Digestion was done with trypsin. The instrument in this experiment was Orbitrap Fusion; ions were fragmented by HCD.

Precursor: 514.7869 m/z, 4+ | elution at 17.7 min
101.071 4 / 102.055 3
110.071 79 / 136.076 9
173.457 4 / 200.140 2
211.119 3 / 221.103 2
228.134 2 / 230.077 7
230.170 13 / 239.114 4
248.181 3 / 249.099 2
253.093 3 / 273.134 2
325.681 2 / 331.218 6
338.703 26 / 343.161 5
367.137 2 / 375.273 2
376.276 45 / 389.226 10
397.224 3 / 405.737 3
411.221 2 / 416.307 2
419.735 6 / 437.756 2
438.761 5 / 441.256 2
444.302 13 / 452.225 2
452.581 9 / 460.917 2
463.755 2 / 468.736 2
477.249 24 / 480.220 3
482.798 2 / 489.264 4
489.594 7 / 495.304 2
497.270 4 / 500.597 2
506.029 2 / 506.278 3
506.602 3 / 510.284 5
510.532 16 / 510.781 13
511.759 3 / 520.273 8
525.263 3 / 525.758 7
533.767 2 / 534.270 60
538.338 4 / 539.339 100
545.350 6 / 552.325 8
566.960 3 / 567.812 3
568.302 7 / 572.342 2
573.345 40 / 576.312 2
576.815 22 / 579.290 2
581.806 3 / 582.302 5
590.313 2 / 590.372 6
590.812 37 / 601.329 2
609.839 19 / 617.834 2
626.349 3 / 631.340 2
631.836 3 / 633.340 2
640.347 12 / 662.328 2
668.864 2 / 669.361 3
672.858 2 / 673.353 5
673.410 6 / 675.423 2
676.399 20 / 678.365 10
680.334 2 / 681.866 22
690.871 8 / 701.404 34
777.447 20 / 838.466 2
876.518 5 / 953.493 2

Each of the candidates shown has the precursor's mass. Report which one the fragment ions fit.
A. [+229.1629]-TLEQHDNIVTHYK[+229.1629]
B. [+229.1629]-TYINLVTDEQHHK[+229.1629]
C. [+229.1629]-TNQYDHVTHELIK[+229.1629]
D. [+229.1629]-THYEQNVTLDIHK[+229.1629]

A
Count of matched b and y ions: 26 for A, 3 for B, 2 for C and 3 for D.

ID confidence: 0.99
Fragment assignments: {"101.071": "Imm-Q", "102.055": "Imm-E", "110.071": "Imm-H", "136.076": "Imm-Y", "200.140": "internal NI-CO", "211.119": "internal TH-CO", "221.103": "internal TH-H2O", "228.134": "internal NI", "230.077": "internal DN", "230.170": "cleaved tag", "239.114": "internal TH", "253.093": "internal HD", "331.218": "b1", "338.703": "y3++", "343.161": "internal DNI", "367.137": "internal HDN", "376.276": "y1", "389.226": "y4++", "411.221": "b5-NH3++", "416.307": "a2", "419.735": "b5++", "438.761": "y5++", "444.302": "b2", "452.581": "y9+++", "468.736": "b6-NH3++", "477.249": "b6++", "480.220": "internal HDNI", "495.304": "y6++", "506.602": "b11+++", "510.284": "precursor-H2O++++", "510.532": "precursor-NH3++++", "510.781": "precursor-NH3++++ isotope", "525.263": "b7-H2O++", "525.758": "b7-NH3++", "534.270": "b7++", "539.339": "y2", "545.350": "a3", "552.325": "y7++", "573.345": "b3", "581.806": "b8-H2O++", "582.302": "b8-NH3++", "590.812": "b8++", "601.329": "y8-NH3++", "609.839": "y8++", "631.340": "b9-H2O++", "631.836": "b9-NH3++", "640.347": "b9++", "669.361": "y9-H2O++", "673.410": "a4", "676.399": "y3", "678.365": "y9++", "681.866": "b10-H2O++", "690.871": "b10++", "701.404": "b4", "777.447": "y4", "838.466": "b5", "876.518": "y5", "953.493": "b6"}